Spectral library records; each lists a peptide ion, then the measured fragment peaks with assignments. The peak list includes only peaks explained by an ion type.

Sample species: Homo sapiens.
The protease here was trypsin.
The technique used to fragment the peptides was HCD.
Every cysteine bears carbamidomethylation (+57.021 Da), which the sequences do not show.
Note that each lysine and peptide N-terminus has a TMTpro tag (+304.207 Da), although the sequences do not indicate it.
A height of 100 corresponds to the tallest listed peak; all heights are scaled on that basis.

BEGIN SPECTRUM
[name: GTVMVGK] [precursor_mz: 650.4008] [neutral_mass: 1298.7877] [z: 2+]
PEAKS
• ion 305.21: 18 tag ion
• ion 334.24: 4 a1
• ion 362.24: 17 b1
• ion 419.26: 6 y5^2
• ion 435.29: 8 a2
• ion 445.27: 4 b2-H2O
• ion 451.32: 26 y1
• ion 463.28: 47 b2
• ion 508.34: 80 y2
• ion 534.36: 18 a3
• ion 544.34: 9 b3-H2O
• ion 562.35: 66 b3
• ion 607.41: 43 y3
• ion 641.39: 3 parent-H2O^2
• ion 665.40: 14 a4
• ion 693.39: 100 b4
• ion 738.45: 48 y4
• ion 764.47: 13 a5
• ion 792.46: 67 b5
• ion 837.52: 12 y5
• ion 849.48: 20 b6
• ion 938.57: 8 y6
END SPECTRUM
Match confidence: firm, 99%

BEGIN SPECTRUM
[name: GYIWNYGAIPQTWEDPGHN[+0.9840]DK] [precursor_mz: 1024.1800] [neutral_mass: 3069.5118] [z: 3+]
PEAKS
• ion 110.07: 42 immonium H
• ion 136.08: 48 immonium Y
• ion 159.09: 21 immonium W
• ion 226.12: 42 internal-PQ
• ion 288.13: 13 internal-TW
• ion 301.13: 17 internal-WN
• ion 305.22: 23 tag ion
• ion 309.16: 14 internal-PQT-H2O
• ion 327.17: 31 internal-PQT
• ion 335.14: 12 internal-NYG
• ion 362.24: 15 b1
• ion 409.72: 18 y4^2
• ion 451.32: 33 y1
• ion 486.76: 32 y6^2
• ion 497.31: 13 a2
• ion 522.20: 13 internal-PGHN[+0.9840]D
• ion 525.30: 49 b2
• ion 566.35: 33 y2
• ion 610.39: 14 a3
• ion 638.39: 100 b3
• ion 681.38: 47 y3
• ion 757.31: 16 internal-PQTWED
• ion 816.39: 17 y11^2
• ion 824.46: 33 b4
• ion 938.50: 35 b5
• ion 972.51: 57 y6
• ion 1158.59: 12 b7
• ion 1229.62: 25 b8
END SPECTRUM
Match confidence: firm, 99%

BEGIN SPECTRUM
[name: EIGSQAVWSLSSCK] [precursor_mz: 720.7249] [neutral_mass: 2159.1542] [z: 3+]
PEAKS
• ion 159.09: 54 immonium W
• ion 305.22: 53 tag ion
• ion 406.26: 29 a1
• ion 434.26: 24 b1
• ion 451.32: 100 y1
• ion 604.36: 16 b3
• ion 611.35: 24 y2
• ion 691.40: 19 b4
• ion 698.38: 19 y3
• ion 785.42: 34 y4
• ion 791.46: 29 a5
• ion 819.45: 16 b5
• ion 890.49: 36 b6
• ion 989.56: 33 b7
END SPECTRUM
Match confidence: firm, 99%